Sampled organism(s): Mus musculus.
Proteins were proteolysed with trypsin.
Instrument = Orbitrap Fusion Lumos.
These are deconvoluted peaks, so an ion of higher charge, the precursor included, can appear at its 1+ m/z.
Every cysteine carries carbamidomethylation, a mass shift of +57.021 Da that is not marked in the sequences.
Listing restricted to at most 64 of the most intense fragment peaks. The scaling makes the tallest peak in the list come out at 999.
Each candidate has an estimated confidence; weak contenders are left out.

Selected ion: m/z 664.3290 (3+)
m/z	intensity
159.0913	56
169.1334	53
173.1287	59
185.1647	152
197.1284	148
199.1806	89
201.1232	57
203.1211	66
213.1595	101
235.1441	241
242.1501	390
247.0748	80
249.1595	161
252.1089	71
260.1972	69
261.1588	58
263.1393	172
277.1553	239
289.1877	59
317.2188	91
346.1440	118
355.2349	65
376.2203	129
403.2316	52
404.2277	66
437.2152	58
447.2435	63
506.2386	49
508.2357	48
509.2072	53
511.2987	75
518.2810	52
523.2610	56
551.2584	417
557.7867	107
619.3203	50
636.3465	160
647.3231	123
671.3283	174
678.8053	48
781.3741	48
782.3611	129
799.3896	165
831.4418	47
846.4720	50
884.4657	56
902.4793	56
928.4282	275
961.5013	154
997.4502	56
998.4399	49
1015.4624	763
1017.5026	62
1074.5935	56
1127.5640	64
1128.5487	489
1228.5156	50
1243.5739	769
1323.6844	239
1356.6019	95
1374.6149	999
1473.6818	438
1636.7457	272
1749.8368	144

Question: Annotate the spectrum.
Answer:
| m/z | ion |
|---|---|
| 260.20 | y2 +LK |
| 317.22 | y3 +G |
| 511.30 | y5 +GH |
| 671.33 | y6 +C |
| 799.39 | y7 +Q |
| 928.43 | y8 +E |
| 1015.46 | y9 +S |
| 508.24 | y9(2+) |
| 1128.55 | y10 +L |
| 1243.57 | y11 +D |
| 1374.61 | y12 +M |
| 1473.68 | y13 +V |
| 1636.75 | y14 +Y |
| 1749.84 | y15 +L |
| 242.15 | b3 +AAV |
| 355.23 | b4 +L |
| 782.36 | y7-NH3 |
| 997.45 | y9-H2O |
| 998.44 | y9-NH3 |
| 1356.60 | y12-H2O |
| 678.81 | y12-H2O(2+) |
| 173.13 | int. LS-CO |
| 185.16 | int. VL-CO |
| 201.12 | int. LS |
| 213.16 | int. VL |
| 235.14 | int. YV-CO |
| 247.07 | int. MD |
| 249.16 | int. LY-CO |
| 252.11 | int. GHG |
| 263.14 | int. YV |
| 277.16 | int. LY |
| 346.14 | int. VMD |
| 376.22 | int. VLY |
| 509.21 | int. YVMD |

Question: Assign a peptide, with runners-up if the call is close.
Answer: AAVLYVMDLSEQCGHGLK (confidence 0.99)

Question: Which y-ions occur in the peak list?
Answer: y2, y3, y5, y6, y7, y8, y9, y10, y11, y12, y13, y14 and y15.

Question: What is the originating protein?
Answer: GTP-binding protein 4 (Gtpbp4, Q99ME9), residues 249 to 266.